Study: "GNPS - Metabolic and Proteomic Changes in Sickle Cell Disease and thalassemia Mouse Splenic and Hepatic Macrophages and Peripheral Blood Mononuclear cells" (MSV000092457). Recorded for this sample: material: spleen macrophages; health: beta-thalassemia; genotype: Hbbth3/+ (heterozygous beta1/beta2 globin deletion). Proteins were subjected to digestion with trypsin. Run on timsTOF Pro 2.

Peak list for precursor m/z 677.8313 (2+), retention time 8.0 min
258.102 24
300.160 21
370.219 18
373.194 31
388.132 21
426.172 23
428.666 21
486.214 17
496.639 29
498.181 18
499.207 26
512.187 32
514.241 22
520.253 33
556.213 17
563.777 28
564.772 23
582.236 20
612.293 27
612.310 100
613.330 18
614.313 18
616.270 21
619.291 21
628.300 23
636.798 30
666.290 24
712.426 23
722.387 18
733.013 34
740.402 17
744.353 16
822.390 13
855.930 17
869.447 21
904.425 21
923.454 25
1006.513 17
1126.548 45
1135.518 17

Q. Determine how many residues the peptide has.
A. It has 13 residues.

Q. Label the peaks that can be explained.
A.
y6+: 612.310
y11+: 1126.548
y11++: 563.777
y9-NH3+: 923.454
y12++: 628.300
y12-H2O++: 619.291
y8+: 869.447
y7-H2O+: 722.387
b5+: 486.214
y7+: 740.402

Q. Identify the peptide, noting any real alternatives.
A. VEADAEKPGPADR
Confidence in the match: 99%
Competing matches: none in contention

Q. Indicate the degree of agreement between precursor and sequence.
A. The error is -3.3 ppm relative to the theoretical m/z of 677.8335.

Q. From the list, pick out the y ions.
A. y6, y7, y8, y11 and y12.